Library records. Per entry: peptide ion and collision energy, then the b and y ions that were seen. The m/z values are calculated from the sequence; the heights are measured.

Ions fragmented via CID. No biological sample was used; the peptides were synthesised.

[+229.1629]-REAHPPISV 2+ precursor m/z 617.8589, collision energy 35
```
362.209[4] <b4++>
386.271[4] <b1>
410.735[11] <b5++>
415.255[6] <y4>
459.261[10] <b6++>
512.308[98] <y5>
515.314[4] <b2>
515.803[42] <b7++>
559.319[14] <b8++>
586.351[9] <b3>
649.367[2] <y6>
720.404[2] <y7>
723.410[100] <b4>
820.463[4] <b5>
849.446[1] <y8>
```

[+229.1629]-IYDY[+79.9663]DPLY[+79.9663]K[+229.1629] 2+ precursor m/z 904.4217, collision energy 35
```
343.254[8] <b1>
376.276[24] <y1>
506.318[7] <b2>
619.305[12] <y2>
621.345[31] <b3>
732.389[4] <y3>
733.298[2] <y8++>
829.442[100] <y4>
864.374[72] <b4>
944.469[6] <y5>
979.401[87] <b5>
1076.454[1] <b6>
1187.499[17] <y6>
1189.538[9] <b7>
1302.526[4] <y7>
1432.568[7] <b8>
1465.589[10] <y8>
```

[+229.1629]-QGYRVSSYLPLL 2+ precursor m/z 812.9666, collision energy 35
```
245.186[1] <y2>
342.239[17] <y3>
358.229[3] <b1>
415.250[2] <b2>
455.323[3] <y4>
460.761[1] <b6++>
504.277[5] <b7++>
578.314[3] <b3>
585.809[34] <b8++>
634.356[4] <y11++>
642.351[48] <b9++>
690.877[72] <b10++>
734.415[7] <b4>
747.419[100] <b11++>
792.450[4] <y7>
833.483[1] <b5>
920.515[2] <b6>
1007.547[3] <b7>
1047.620[1] <y9>
1170.610[14] <b8>
1210.683[1] <y10>
1267.704[11] <y11>
1283.695[69] <b9>
```

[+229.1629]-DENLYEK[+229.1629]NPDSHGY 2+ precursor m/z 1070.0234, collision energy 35
```
345.197[5] <b1>
376.162[3] <y3>
463.194[5] <y4>
474.240[5] <b2>
588.283[7] <b3>
675.273[12] <y6>
701.367[8] <b4>
719.844[1] <y10++>
732.890[12] <b8++>
781.417[4] <b9++>
789.316[5] <y7>
838.930[100] <b10++>
864.430[10] <b5>
882.446[11] <b11++>
897.928[5] <y13++>
950.976[31] <b12++>
979.486[13] <b13++>
993.473[20] <b6>
1146.574[12] <y8>
1275.617[7] <y9>
1350.731[10] <b7>
1438.680[7] <y10>
1464.773[20] <b8>
1551.764[3] <y11>
1561.826[1] <b9>
1665.807[3] <y12>
1676.853[16] <b10>
1763.885[2] <b11>
1794.850[4] <y13>
```

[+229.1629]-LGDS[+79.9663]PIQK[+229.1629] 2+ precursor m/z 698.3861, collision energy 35
```
343.254[10] <b1>
357.739[3] <y4++>
376.276[50] <y1>
400.276[5] <b2>
441.238[2] <y5++>
498.752[4] <y6++>
504.334[21] <y2>
515.303[69] <b3>
527.263[6] <y7++>
617.418[24] <y3>
682.301[53] <b4>
714.471[100] <y4>
779.354[2] <b5>
881.469[23] <y5>
892.438[6] <b6>
996.496[2] <y6>
1020.496[16] <b7>
1053.518[5] <y7>
```